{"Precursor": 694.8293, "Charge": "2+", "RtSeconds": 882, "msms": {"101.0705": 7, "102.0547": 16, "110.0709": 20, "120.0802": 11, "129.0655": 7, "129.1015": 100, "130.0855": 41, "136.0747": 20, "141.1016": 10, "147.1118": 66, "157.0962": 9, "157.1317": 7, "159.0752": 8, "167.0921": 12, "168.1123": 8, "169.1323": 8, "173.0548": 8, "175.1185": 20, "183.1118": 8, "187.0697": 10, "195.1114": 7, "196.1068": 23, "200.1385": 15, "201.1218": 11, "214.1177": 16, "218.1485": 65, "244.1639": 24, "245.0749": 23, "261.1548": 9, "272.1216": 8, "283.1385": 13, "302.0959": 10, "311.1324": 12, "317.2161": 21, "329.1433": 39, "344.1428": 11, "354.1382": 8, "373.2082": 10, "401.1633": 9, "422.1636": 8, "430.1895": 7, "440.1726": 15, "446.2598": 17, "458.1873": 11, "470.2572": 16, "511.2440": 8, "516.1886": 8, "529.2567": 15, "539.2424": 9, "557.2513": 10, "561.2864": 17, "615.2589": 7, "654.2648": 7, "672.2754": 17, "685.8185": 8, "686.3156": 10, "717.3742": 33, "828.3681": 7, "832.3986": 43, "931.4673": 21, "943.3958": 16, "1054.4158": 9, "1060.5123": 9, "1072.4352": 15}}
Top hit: (+27.99)-KGDEVDGVDEVAK
Chance of being right: 90%
Formula: C57H93N15O25; Monoisotopic mass: 1387.6467 Da; Error: -1.9 ppm; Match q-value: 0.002; Precursor neutral mass: 1387.644 Da
Explained peaks:
102.0547 E immonium
129.1015 a1
130.0855 y1-NH3
147.1118 y1
157.0962 b1
173.0548 GD internal
196.1068 b2-H2O
200.1385 y2-H2O
201.1218 y2-NH3
214.1177 b2
218.1485 y2
245.0749 DE internal
272.1216 VDG internal
302.0959 GDE internal
311.1324 b3-H2O
317.2161 y3
329.1433 b3
344.1428 DEV internal
401.1633 GDEV internal
430.1895 a4
440.1726 b4-H2O
446.2598 y4
458.1873 b4
529.2567 a5
539.2424 b5-H2O
557.2513 b5
561.2864 y5
654.2648 b6-H2O
672.2754 b6
685.8185 parent-H2O 2+
686.3156 parent-NH3 2+
717.3742 y7
828.3681 b8
832.3986 y8
931.4673 y9
943.3958 b9
1054.4158 b10-H2O
1060.5123 y10
1072.4352 b10

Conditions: Proteins were digested with trypsin. Acquired on Q Exactive HF with HCD.